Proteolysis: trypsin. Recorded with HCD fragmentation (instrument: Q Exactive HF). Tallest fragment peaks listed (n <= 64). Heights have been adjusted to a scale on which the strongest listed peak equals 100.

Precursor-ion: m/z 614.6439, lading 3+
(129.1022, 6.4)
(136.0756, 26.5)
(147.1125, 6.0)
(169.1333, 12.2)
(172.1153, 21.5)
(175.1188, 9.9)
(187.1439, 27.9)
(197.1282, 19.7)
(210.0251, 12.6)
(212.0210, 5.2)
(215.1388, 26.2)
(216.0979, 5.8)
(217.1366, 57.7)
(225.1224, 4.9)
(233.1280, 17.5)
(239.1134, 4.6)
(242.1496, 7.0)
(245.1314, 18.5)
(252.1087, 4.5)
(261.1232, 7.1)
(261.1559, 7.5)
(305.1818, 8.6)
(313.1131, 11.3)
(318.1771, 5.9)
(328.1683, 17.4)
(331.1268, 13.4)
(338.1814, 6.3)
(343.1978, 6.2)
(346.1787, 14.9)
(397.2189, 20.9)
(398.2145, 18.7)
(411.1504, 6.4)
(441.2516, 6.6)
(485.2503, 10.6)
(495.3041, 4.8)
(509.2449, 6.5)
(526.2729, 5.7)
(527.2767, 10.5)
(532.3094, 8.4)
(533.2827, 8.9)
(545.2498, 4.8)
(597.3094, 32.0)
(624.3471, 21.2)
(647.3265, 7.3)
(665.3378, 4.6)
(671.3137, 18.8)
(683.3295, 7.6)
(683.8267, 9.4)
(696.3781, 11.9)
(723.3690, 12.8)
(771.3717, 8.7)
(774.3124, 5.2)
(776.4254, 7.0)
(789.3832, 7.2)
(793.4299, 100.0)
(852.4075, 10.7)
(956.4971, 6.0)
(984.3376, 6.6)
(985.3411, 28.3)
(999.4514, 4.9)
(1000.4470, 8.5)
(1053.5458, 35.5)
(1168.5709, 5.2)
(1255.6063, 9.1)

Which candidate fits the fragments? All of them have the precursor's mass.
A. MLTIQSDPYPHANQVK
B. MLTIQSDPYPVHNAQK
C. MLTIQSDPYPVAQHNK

The answer is C.

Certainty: high
Fragment matches:
y(1)-H2O 129.1022
imm(Y) 136.0756
y(1) 147.1125
PV-CO internal 169.1333
LT-CO internal 187.1439
PV internal 197.1282
LT internal 215.1388
QS internal 216.0979
a(2) 217.1366
PY-CO internal 233.1280
IQ internal 242.1496
b(2) 245.1314
HN internal 252.1087
PY internal 261.1232
y(2) 261.1559
QSD-H2O internal 313.1131
b(3)-H2O 328.1683
QSD internal 331.1268
TIQ internal 343.1978
b(3) 346.1787
y(7)^2 397.2189
y(3) 398.2145
b(4)-H2O 441.2516
y(4)-NH3 509.2449
y(4) 526.2729
y(9)^2 527.2767
PVAQH internal 533.2827
y(5) 597.3094
PVAQHN internal 647.3265
y(12)-H2O^2 683.3295
y(12)-NH3^2 683.8267
y(6) 696.3781
b(7)-H2O 771.3717
b(7) 789.3832
y(7) 793.4299
y(8) 956.4971
y(9) 1053.5458
y(10) 1168.5709
y(11) 1255.6063